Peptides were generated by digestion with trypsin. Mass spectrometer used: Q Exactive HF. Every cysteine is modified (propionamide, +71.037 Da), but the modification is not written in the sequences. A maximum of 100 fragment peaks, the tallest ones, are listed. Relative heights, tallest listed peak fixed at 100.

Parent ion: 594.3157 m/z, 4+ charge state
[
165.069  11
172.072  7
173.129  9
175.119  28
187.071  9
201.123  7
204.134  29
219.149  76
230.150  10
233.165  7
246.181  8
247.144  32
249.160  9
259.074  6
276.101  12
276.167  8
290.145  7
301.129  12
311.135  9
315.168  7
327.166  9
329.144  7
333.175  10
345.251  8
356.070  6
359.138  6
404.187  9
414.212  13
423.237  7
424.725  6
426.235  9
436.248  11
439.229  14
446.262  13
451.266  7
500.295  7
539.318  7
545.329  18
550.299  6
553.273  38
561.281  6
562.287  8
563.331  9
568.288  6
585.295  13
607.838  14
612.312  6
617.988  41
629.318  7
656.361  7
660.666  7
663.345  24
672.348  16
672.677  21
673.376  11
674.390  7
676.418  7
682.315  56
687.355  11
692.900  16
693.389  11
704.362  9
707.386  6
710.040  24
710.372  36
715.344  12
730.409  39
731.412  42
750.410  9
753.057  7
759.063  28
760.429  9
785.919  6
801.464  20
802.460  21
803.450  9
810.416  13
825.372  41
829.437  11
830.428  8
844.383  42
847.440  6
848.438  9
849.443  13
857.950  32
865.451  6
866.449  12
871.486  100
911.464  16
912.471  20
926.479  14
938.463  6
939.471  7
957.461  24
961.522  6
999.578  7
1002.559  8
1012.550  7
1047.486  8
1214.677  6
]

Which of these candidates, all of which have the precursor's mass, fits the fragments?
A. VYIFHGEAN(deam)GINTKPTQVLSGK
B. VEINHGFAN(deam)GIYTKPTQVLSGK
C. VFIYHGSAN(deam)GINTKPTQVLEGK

Option C: VFIYHGSAN(deam)GINTKPTQVLEGK. Tally of matched b and y ions: 6 for A, 2 for B and 23 for C.

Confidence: 98%
Peak annotations:
mz,ion
204.134,y2
219.149,a2
247.144,b2
315.168,y3-H2O
327.166,internal PTQ
333.175,y3
414.212,internal IYH
426.235,internal PTQV
436.248,y8²⁺
446.262,y4
500.295,y9²⁺
539.318,internal PTQVL
545.329,y5
561.281,internal FIYH
607.838,y11²⁺
617.988,y18³⁺
656.361,y6-NH3
672.348,y19³⁺
672.677,y19³⁺ isotope
673.376,y6
692.900,y13²⁺
710.040,y20³⁺
710.372,y20³⁺ isotope
750.410,y14²⁺
759.063,y21³⁺
785.919,y15²⁺
829.437,y16²⁺
849.443,y17-NH3²⁺
857.950,y17²⁺
871.486,y8
926.479,y18²⁺
999.578,y9
1047.486,b10
1214.677,y11